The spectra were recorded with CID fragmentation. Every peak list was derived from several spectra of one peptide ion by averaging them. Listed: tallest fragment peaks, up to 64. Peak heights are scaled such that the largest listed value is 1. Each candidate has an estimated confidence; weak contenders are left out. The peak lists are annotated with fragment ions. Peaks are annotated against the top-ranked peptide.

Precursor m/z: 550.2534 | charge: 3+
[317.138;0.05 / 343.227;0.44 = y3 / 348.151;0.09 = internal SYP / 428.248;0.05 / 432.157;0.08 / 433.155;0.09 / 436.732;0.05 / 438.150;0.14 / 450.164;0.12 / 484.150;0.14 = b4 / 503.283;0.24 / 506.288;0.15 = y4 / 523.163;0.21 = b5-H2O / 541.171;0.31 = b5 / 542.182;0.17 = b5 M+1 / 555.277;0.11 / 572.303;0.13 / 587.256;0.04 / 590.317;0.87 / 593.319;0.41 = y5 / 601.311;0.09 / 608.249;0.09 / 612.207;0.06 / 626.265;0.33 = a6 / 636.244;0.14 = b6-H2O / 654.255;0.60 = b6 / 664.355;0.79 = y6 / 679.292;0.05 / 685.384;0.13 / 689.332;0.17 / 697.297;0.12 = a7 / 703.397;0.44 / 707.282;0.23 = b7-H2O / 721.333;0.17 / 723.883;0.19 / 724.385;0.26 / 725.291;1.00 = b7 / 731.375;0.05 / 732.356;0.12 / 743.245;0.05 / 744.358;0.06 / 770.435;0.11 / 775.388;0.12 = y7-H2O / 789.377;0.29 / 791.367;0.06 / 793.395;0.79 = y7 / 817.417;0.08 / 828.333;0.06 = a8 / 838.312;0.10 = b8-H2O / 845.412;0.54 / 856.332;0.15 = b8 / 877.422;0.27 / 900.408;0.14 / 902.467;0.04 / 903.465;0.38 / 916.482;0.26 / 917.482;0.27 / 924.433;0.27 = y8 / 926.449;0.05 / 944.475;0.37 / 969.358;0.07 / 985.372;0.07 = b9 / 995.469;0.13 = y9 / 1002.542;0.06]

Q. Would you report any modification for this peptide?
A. Yes, this peptide carries carbamidomethylation on C4.

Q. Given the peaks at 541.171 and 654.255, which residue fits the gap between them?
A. The residue mass of leucine or isoleucine (L/I) is 113.084, which matches the gap of 113.084.

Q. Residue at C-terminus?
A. K, lysine.

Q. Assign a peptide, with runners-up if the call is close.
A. EGHC(+57.02)GIAMEASYPVK
Assignment confidence: 99%